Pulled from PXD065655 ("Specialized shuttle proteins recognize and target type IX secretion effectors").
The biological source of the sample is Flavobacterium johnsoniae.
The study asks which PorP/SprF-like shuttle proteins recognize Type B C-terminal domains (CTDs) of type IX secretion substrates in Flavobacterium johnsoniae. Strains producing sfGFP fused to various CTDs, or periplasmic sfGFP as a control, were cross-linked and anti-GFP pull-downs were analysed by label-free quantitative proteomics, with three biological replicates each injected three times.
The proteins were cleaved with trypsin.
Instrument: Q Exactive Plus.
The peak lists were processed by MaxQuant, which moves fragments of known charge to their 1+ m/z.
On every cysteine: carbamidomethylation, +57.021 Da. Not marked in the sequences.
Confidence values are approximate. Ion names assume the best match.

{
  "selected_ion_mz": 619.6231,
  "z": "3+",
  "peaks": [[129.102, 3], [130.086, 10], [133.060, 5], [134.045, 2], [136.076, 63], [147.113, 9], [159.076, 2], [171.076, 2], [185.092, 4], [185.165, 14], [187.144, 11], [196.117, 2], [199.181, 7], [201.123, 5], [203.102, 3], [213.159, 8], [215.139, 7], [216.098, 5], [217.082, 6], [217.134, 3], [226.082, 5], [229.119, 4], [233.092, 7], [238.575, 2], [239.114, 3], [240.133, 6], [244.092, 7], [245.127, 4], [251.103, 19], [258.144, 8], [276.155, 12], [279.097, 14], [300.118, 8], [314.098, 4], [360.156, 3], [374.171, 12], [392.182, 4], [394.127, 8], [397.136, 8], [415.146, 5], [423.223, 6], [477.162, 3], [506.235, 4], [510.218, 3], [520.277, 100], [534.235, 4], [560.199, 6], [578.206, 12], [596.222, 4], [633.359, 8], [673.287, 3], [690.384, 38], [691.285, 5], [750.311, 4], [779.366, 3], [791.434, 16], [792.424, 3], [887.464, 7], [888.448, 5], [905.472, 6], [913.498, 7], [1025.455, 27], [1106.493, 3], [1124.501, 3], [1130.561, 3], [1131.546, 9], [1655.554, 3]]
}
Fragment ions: y1 = 147.113, y2 = 276.155, y3 = 423.223, y4 = 520.277, y5 = 633.359, y6 = 690.384, y7 = 791.434, y8 = 905.472, b2 = 279.097, b3 = 394.127, b5 = 596.222, y1-H2O = 129.102, y1-NH3 = 130.086, y2-H2O = 258.144, y8-H2O = 887.464, y8-NH3 = 888.448, y10-H2O = 1130.561, y10-NH3 = 1131.546, b4-H2O = 477.162, b5-H2O = 578.206, b6-H2O = 691.285, a2 = 251.103, TG internal = 159.076, TT-H2O internal = 185.092, TI-CO internal = 187.144, ID-CO internal = 201.123, TT internal = 203.102, TI internal = 215.139, NT internal = 216.098, DT internal = 217.082, PF-CO internal = 217.134, ID internal = 229.119, DQ internal = 244.092, PF internal = 245.127, PFE internal = 374.171, immonium Y = 136.076
Plausible peptides:
1) YDDTTIDQNTGLPFEK 99%
Molecular formula: C81H121N19O31; Precursor error: -0.1 ppm; Intensity explained: 72%; Protein match: Esterase (Fjoh_0827, A5FLR2); Position in protein: 100-115; Protein's organism: Flavobacterium johnsoniae; Neutral mass: 1855.847 Da